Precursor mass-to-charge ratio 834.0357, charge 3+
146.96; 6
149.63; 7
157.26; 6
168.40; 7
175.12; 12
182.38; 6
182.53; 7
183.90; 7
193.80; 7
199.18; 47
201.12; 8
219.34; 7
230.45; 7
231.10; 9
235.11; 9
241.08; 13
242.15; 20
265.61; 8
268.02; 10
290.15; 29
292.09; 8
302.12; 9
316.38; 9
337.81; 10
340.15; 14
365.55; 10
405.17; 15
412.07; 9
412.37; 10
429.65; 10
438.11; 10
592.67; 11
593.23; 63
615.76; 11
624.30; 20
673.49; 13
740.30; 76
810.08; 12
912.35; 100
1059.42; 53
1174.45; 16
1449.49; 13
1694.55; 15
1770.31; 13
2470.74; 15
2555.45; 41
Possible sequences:
1. EEVGNISILQENDFGDFGMDDR, good, 90%
PTMs: none; Formula: C105H158N28O41S; Calculated monoisotopic mass: 2499.0860 Da; Backbone bonds with an ion: 8 of 21; From protein: Double-strand-break repair protein rad21 homolog (Rad21, Q61550); Protein positions: 147-168; Organism: Mus musculus
Ion assignments:
146.96; 6 unassigned
149.63; 7 unassigned
157.26; 6 unassigned
168.40; 7 unassigned
175.12; 12 y1
182.38; 6 unassigned
182.53; 7 unassigned
183.90; 7 unassigned
193.80; 7 unassigned
199.18; 47 unassigned
201.12; 8 int(IS)
219.34; 7 unassigned
230.45; 7 unassigned
231.10; 9 a2
235.11; 9 unassigned
241.08; 13 b2-H2O
242.15; 20 int(LQ)
265.61; 8 unassigned
268.02; 10 unassigned
290.15; 29 y2
292.09; 8 unassigned
302.12; 9 unassigned
316.38; 9 unassigned
337.81; 10 unassigned
340.15; 14 b3-H2O
365.55; 10 unassigned
405.17; 15 y3
412.07; 9 unassigned
412.37; 10 unassigned
429.65; 10 unassigned
438.11; 10 unassigned
592.67; 11 unassigned
593.23; 63 y5
615.76; 11 unassigned
624.30; 20 b6-H2O
673.49; 13 unassigned
740.30; 76 y6
810.08; 12 unassigned
912.35; 100 y8
1059.42; 53 y9
1174.45; 16 y10
1449.49; 13 unassigned
1694.55; 15 unassigned
1770.31; 13 unassigned
2470.74; 15 unassigned
2555.45; 41 unassigned

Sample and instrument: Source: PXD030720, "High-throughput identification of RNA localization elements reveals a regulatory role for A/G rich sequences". The analysed material came from Mus musculus. The peptides come from proteins digested with trypsin. Data acquired on Q Exactive HF. Fragments with a clear isotope pattern were recalculated as singly charged ions.